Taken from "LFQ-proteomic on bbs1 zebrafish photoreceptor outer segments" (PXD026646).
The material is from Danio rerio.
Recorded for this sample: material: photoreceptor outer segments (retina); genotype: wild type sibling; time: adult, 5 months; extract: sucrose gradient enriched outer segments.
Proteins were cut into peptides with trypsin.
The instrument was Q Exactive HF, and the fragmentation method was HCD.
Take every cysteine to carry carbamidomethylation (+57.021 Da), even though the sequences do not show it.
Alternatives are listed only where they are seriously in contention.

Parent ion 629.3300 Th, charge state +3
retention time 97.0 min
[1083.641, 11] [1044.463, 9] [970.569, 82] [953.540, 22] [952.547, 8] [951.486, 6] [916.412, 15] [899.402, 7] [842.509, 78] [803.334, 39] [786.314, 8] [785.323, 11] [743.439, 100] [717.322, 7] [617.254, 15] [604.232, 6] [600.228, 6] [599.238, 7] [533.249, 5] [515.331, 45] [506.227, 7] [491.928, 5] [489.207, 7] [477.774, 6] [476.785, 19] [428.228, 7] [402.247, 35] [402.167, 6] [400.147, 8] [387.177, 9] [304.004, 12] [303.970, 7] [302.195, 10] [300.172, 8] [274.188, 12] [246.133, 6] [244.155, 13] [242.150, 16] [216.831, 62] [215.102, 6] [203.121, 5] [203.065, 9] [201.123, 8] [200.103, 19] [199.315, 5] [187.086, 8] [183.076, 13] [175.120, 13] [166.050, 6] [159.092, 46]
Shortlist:
#1 AQDSSQWLQVDLLQVR 0.99
Error: -0.6 ppm
Cleavages seen: 11 of 15
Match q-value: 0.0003
Neutral mass: 1884.968 Da
Order taken from the database: A1-Q2, D3-S4, S5-Q6, D11-L12
Ion assignments:
[1083.641, 11][unknown] [1044.463, 9][unknown] [970.569, 82][y8] [953.540, 22][y8-NH3] [952.547, 8][unknown] [951.486, 6][unknown] [916.412, 15][b8] [899.402, 7][unknown] [842.509, 78][y7] [803.334, 39][b7] [786.314, 8][b7-NH3] [785.323, 11][b7-H2O] [743.439, 100][y6] [717.322, 7][unknown] [617.254, 15][b6] [604.232, 6][unknown] [600.228, 6][b6-NH3] [599.238, 7][b6-H2O] [533.249, 5][unknown] [515.331, 45][y4] [506.227, 7][unknown] [491.928, 5][unknown] [489.207, 7][internal SSQW] [477.774, 6][unknown] [476.785, 19][y8-H2O++] [428.228, 7][internal QWL] [402.247, 35][y3] [402.167, 6][b4] [400.147, 8][unknown] [387.177, 9][unknown] [304.004, 12][unknown] [303.970, 7][unknown] [302.195, 10][unknown] [300.172, 8][internal WL] [274.188, 12][y2] [246.133, 6][unknown] [244.155, 13][unknown] [242.150, 16][internal LQ] [216.831, 62][unknown] [215.102, 6][internal VD] [203.121, 5][unknown] [203.065, 9][internal DS] [201.123, 8][unknown] [200.103, 19][b2] [199.315, 5][unknown] [187.086, 8][unknown] [183.076, 13][b2-NH3] [175.120, 13][y1] [166.050, 6][unknown] [159.092, 46][imm. W]